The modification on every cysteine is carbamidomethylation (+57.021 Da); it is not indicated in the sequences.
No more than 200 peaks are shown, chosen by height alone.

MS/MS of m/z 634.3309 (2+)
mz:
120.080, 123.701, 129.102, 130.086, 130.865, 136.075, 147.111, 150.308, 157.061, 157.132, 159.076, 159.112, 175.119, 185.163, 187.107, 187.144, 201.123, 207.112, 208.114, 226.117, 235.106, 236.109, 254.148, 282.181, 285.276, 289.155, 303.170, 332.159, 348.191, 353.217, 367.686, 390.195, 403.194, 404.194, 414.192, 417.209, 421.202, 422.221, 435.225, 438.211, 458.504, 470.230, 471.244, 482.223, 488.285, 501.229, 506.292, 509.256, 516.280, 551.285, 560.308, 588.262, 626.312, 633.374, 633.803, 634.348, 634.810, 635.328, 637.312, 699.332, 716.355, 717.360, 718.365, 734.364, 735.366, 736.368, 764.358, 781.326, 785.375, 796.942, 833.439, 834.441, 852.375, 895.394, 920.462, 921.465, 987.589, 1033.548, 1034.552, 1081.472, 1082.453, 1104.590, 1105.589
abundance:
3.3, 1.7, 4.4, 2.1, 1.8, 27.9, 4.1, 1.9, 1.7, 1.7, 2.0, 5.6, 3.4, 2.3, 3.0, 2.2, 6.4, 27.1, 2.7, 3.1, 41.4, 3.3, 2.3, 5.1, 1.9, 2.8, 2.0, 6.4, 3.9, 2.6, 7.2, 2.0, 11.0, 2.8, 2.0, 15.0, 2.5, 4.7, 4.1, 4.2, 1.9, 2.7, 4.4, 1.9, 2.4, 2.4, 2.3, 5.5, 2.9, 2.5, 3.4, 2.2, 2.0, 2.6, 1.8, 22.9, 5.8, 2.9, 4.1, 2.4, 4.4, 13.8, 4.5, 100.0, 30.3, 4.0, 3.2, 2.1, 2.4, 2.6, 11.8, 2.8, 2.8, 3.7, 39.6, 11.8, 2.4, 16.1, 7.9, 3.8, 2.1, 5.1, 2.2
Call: YAISVPQSTSSK
Assignment confidence: 0.99
PTMs: none
Share of listed intensity explained: 71%
Bonds covered: 9 of 11
Source protein: CID domain-containing protein (rif-1.1, Q9XVR0)
Residues: 173-184
Protein's organism: Caenorhabditis elegans
Residues the ladder does not order: T9-S11
Marked peaks:
m/z 129.10: y1-H2O
m/z 130.09: y1-NH3
m/z 136.08: immonium Y
m/z 147.11: y1
m/z 159.11: int(SV-CO)
m/z 187.11: int(SV)
m/z 201.12: int(IS)
m/z 207.11: a2
m/z 208.11: a2 M+1
m/z 226.12: int(PQ)
m/z 235.11: b2
m/z 236.11: b2 M+1
m/z 303.17: y3-H2O
m/z 348.19: b3
m/z 367.69: y7^2
m/z 417.21: b4-H2O
m/z 422.22: y4
m/z 435.23: b4
m/z 501.23: int(PQSTS)
m/z 509.26: y5
m/z 516.28: b5-H2O
m/z 588.26: int(PQSTSS)
m/z 637.31: y6
m/z 716.36: y7-H2O
m/z 734.36: y7
m/z 735.37: y7 M+1
m/z 736.37: y7 M+2
m/z 833.44: y8
m/z 834.44: y8 M+1
m/z 920.46: y9
m/z 921.47: y9 M+1
m/z 1033.55: y10
m/z 1034.55: y10 M+1
m/z 1104.59: y11
m/z 1105.59: y11 M+1

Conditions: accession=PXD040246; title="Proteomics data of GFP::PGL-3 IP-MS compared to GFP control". The sample derives from Caenorhabditis elegans. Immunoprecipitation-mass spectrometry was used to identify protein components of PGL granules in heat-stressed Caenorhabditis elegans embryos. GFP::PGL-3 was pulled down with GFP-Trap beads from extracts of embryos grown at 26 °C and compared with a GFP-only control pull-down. The sample: material: embryos; treatment: heat stress (26 °C); extract: GFP-Trap immunoprecipitation. The enzyme used for digestion was trypsin. The instrument in this experiment was Orbitrap Exploris 480; ions were fragmented by HCD.